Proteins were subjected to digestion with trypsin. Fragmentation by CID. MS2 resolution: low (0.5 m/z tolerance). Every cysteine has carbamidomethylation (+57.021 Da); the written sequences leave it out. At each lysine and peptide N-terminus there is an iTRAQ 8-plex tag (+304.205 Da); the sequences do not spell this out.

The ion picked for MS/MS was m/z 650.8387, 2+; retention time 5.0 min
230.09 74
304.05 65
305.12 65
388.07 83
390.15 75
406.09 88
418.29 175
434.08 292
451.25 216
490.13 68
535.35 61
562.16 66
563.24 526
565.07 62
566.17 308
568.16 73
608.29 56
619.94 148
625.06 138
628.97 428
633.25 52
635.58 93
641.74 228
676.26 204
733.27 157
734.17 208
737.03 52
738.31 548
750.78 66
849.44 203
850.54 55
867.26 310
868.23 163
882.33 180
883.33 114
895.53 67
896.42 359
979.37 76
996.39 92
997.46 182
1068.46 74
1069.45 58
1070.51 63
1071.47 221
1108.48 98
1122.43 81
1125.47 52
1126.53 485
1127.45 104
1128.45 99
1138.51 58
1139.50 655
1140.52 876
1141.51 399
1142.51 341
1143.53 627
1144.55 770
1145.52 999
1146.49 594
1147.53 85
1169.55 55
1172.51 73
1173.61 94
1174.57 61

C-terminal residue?
Residue: arginine (R).

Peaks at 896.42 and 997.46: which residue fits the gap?
The difference is 101.04, which corresponds to threonine (T), residue mass 101.05.

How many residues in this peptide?
8 residues in total.

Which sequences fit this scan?
EELGYTER
P(correct): 99%

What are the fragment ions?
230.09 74 n/a
304.05 65 y2
305.12 65 n/a
388.07 83 y3-NH3
390.15 75 n/a
406.09 88 a1
418.29 175 n/a
434.08 292 b1 or y7(2+)
451.25 216 n/a
490.13 68 n/a
535.35 61 a2
562.16 66 n/a
563.24 526 b2
565.07 62 n/a
566.17 308 n/a
568.16 73 y4
608.29 56 y5-NH3
619.94 148 n/a
625.06 138 n/a
628.97 428 n/a
633.25 52 n/a
635.58 93 n/a
641.74 228 parent-H2O(2+)
676.26 204 b3
733.27 157 b4
734.17 208 n/a
737.03 52 n/a
738.31 548 y6
750.78 66 n/a
849.44 203 y7-H2O
850.54 55 y7-H2O+i
867.26 310 y7
868.23 163 y7+i
882.33 180 n/a
883.33 114 n/a
895.53 67 n/a
896.42 359 b5
979.37 76 b6-H2O
996.39 92 n/a
997.46 182 b6
1068.46 74 n/a
1069.45 58 n/a
1070.51 63 n/a
1071.47 221 n/a
1108.48 98 b7-H2O
1122.43 81 n/a
1125.47 52 n/a
1126.53 485 b7
1127.45 104 b7+i
1128.45 99 n/a
1138.51 58 n/a
1139.50 655 n/a
1140.52 876 n/a
1141.51 399 n/a
1142.51 341 n/a
1143.53 627 n/a
1144.55 770 n/a
1145.52 999 n/a
1146.49 594 n/a
1147.53 85 n/a
1169.55 55 n/a
1172.51 73 n/a
1173.61 94 n/a
1174.57 61 n/a

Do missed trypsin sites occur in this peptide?
None.

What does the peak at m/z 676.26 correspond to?
The peak at m/z 676.26 belongs to b3, i.e. the first 3 residues (EEL), charge 1+.

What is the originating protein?
Nicotinate phosphoribosyltransferase (NPT1, P39683), residues 410 to 417.